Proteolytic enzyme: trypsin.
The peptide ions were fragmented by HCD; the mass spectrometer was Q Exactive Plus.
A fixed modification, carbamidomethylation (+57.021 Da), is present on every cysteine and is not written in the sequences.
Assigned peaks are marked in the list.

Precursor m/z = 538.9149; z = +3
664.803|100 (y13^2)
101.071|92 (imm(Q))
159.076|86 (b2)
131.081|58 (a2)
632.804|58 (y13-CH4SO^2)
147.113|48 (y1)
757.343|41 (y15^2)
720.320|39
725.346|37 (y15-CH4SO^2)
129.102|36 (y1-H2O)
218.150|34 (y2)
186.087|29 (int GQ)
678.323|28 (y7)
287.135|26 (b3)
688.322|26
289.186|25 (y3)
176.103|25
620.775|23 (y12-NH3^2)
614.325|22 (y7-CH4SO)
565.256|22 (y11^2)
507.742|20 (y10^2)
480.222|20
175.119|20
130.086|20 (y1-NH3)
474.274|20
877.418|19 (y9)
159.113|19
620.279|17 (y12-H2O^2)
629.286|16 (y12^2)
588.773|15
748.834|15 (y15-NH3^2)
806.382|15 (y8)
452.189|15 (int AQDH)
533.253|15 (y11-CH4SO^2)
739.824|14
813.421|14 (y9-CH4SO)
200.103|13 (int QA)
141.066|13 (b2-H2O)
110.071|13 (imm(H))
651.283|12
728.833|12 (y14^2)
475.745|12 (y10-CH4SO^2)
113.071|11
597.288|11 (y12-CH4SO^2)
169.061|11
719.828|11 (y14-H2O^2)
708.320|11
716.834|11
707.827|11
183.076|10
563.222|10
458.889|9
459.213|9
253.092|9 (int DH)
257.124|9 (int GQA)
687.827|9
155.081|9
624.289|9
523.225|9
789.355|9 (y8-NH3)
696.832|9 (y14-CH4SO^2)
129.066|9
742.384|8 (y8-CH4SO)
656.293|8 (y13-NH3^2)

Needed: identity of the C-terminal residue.
The residue is lysine (K).

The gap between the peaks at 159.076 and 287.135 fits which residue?
A gap of 128.059 fits glutamine (Q), residue mass 128.059.

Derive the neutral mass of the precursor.
1613.723 Da, i.e. (m/z − 1.00728) × 3.

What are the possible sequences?
TGQAQDHAQGM[Oxidation]GQAAK (prob. 0.99)

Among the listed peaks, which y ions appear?
y1, y2, y3, y7, y8, y9, y10, y11, y12, y13, y14 and y15.